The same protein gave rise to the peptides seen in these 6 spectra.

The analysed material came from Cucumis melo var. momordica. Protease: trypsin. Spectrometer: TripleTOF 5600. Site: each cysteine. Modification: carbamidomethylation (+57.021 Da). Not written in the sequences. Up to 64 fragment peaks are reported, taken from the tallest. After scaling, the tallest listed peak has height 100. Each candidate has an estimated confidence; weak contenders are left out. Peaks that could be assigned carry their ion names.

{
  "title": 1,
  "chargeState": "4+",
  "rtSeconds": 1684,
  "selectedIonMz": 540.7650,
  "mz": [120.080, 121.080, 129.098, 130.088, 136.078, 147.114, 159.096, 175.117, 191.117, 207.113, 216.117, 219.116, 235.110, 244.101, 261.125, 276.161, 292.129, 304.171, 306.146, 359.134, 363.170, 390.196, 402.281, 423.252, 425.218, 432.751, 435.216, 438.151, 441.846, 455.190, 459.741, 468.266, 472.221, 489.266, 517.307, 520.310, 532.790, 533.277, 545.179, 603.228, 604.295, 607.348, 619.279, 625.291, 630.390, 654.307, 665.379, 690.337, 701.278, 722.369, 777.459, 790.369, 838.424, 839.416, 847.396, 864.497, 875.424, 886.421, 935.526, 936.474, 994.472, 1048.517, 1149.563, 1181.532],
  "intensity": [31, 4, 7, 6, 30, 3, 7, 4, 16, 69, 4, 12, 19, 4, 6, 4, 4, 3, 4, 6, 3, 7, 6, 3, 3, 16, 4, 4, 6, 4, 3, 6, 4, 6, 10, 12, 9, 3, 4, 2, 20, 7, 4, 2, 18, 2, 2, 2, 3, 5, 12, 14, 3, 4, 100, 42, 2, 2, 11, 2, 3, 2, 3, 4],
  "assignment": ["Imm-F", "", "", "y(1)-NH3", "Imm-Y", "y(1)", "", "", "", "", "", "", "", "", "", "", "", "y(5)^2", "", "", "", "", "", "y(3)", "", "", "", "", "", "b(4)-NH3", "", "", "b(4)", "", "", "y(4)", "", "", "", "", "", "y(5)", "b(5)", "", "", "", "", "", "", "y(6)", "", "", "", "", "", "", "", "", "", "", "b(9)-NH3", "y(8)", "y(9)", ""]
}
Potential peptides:
- NNDKFLAAHTYYDSPYLK: 99%

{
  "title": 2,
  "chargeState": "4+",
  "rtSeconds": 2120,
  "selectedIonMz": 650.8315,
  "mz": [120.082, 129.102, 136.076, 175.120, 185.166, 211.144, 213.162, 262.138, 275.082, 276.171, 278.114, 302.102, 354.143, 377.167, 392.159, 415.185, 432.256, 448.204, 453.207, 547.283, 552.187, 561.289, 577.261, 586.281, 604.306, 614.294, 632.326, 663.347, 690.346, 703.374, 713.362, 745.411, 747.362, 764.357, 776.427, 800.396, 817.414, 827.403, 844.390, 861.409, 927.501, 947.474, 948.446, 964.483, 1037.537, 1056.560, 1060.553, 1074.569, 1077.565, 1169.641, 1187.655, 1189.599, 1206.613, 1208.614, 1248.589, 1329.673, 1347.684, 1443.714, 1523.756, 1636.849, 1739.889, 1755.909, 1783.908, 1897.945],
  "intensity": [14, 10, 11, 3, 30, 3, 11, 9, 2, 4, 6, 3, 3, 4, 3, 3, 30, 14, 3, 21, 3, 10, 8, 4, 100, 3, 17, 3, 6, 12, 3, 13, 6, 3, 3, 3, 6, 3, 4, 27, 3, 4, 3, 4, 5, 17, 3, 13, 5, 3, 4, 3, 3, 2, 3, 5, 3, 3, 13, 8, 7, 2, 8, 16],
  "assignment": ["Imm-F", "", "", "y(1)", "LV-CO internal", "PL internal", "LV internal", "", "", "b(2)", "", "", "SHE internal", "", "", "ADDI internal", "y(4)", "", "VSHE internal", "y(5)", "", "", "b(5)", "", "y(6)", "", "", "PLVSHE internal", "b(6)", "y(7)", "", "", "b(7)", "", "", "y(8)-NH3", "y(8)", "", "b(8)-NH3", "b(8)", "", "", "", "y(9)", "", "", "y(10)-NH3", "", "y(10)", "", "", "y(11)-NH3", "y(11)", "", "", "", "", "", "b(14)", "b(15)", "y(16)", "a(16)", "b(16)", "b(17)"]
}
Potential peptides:
- FKADDIGNPLVSHEIFNVGDGTVR: 98%

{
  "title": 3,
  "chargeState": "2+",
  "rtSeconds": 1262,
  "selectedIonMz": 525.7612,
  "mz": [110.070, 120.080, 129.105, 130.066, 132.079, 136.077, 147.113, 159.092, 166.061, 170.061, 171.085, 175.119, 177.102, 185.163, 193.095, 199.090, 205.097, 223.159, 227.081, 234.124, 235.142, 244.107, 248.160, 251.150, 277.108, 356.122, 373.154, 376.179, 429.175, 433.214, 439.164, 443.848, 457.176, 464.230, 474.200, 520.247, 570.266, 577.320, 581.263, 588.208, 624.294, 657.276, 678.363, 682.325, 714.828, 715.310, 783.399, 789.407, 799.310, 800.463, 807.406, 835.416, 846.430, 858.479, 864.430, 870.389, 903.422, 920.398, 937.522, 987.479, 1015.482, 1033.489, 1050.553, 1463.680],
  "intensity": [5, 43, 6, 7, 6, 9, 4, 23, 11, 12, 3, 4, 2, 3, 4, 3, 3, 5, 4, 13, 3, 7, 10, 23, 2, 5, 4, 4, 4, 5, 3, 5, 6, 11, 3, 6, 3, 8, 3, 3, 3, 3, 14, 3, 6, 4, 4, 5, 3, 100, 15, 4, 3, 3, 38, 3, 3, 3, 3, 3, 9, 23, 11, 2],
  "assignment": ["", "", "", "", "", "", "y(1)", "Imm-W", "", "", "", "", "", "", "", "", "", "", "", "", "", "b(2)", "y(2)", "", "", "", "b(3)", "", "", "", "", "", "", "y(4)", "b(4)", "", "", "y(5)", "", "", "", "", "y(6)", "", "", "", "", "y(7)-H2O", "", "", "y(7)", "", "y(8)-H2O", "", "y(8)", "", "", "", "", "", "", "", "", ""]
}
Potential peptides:
- WGETISETK: 99%

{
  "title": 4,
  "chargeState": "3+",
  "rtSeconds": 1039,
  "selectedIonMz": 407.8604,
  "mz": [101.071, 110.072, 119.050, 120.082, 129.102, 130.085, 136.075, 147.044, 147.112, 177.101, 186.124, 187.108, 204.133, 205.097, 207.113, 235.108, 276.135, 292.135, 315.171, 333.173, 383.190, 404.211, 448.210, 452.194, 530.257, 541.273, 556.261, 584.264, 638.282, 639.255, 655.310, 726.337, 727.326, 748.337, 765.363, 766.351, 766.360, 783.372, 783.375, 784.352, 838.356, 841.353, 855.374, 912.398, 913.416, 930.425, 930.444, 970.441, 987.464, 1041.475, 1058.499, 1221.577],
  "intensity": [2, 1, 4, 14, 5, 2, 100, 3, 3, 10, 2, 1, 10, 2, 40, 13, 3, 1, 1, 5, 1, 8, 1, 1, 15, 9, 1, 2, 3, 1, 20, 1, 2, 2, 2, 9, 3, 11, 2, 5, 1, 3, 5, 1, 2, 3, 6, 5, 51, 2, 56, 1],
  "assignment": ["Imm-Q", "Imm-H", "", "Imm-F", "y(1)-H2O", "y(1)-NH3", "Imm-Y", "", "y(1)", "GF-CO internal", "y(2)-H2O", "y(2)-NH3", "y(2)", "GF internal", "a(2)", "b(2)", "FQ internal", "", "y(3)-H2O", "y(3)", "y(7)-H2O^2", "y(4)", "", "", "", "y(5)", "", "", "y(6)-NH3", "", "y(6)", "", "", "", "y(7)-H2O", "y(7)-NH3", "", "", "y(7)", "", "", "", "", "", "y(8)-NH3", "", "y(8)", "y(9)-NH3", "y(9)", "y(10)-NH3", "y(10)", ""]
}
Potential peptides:
- YAGFQNHAEGK: 99%

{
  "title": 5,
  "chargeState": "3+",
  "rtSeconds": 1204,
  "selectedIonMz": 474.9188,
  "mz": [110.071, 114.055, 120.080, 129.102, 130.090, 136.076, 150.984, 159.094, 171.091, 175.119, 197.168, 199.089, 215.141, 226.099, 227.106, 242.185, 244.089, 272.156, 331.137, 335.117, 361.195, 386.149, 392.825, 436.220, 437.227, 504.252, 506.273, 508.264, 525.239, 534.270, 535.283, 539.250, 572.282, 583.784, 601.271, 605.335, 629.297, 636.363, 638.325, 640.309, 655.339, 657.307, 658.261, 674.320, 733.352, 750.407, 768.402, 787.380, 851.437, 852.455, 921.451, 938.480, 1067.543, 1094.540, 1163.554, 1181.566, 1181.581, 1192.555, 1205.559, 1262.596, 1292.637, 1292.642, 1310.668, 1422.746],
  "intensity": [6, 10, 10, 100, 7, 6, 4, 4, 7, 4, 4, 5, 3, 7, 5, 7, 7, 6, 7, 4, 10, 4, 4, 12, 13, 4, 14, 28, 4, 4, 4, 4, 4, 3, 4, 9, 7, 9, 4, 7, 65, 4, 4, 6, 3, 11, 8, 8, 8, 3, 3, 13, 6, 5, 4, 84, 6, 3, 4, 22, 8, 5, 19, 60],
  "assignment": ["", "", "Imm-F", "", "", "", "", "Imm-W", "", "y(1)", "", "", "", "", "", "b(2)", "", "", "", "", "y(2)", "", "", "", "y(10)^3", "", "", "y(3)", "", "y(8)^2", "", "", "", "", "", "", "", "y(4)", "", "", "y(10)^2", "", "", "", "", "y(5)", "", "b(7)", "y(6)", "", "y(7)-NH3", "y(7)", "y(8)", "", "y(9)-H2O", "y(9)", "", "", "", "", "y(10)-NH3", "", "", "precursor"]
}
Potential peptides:
- IKNESTNKFWR: 99%

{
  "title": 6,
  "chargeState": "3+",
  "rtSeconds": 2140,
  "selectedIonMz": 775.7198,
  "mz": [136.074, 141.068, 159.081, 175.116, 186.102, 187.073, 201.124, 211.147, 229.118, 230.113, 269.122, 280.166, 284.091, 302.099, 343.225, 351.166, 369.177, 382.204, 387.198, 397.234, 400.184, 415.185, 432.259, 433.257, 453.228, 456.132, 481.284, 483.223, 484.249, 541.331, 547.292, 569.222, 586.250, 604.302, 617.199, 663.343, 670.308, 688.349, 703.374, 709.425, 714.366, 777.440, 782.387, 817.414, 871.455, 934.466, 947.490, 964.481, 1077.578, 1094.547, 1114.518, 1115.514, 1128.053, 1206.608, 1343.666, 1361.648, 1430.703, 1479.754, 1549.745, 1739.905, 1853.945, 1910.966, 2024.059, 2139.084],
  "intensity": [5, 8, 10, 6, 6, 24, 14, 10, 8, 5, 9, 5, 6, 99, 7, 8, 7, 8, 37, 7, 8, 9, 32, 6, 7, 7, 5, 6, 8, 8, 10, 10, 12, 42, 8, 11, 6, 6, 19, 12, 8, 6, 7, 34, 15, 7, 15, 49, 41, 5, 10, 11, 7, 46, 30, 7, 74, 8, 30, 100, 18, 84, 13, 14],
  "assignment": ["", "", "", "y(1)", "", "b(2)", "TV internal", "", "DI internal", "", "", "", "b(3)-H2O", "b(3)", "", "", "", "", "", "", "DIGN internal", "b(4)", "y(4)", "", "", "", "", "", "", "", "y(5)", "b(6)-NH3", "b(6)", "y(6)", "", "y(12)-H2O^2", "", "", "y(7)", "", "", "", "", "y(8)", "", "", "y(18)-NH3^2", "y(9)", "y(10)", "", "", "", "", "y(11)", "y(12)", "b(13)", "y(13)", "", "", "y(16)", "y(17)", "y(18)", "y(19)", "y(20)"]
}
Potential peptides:
- ADDIGNPLVSHEIFNVGDGTVR: 99%

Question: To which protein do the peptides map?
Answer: Agglutinin domain-containing protein (E5676_scaffold266G001160, A0A5D3DLV4).

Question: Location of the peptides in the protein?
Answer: YAGFQNHAEGK (7-17), NNDKFLAAHTYYDSPYLK (166-183), FKADDIGNPLVSHEIFNVGDGTVR (184-207), ADDIGNPLVSHEIFNVGDGTVR (186-207), IKNESTNKFWR (208-218), WGETISETK (384-392).

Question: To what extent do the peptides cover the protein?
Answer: In residues: 73 of 463, or 16%.